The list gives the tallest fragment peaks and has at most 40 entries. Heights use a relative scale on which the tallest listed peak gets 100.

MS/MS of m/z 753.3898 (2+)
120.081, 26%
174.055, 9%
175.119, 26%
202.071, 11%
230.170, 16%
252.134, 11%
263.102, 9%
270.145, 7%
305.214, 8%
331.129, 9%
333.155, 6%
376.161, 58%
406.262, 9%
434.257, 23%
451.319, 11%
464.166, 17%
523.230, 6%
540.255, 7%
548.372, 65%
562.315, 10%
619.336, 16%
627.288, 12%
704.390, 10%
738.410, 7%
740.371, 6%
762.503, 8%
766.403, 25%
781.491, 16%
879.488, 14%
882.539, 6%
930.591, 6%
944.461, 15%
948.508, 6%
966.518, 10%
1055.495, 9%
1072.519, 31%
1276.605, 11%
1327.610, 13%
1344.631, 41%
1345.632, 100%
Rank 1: (tmtpro)-EQGFLSFW(diox)R
Match confidence: strong
Chemical formula: C64[13C]7H101N15[15N]2O19; Bond coverage: 7 of 8; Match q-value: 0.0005; Protein's organism: Mus musculus; Measured neutral mass: 1504.765 Da; Stretches of unproven order: F7-W8
What each peak is: 376.161: y2-NH3, 1072.519: y8, 175.119: y1, 120.081: imm(F), 766.403: b4, 434.257: b1, 619.336: b3, 944.461: y7, 879.488: b5, 627.288: y4, 562.315: b2, 966.518: b6, 1055.495: y8-NH3, 406.262: a1, 305.214: whole tag, 540.255: y3, 738.410: a4, 333.155: QGF internal, 523.230: y3-NH3, 740.371: y5, 948.508: b6-H2O

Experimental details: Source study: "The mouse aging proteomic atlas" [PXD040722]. Derived from Mus musculus. Experimental condition: strain: C57BL/6J; genotype: wild type; mixed in run: ages 6, 15, 24 and 30 months. Enzymatic digestion was performed using trypsin. MS/MS acquired on Orbitrap Fusion Lumos.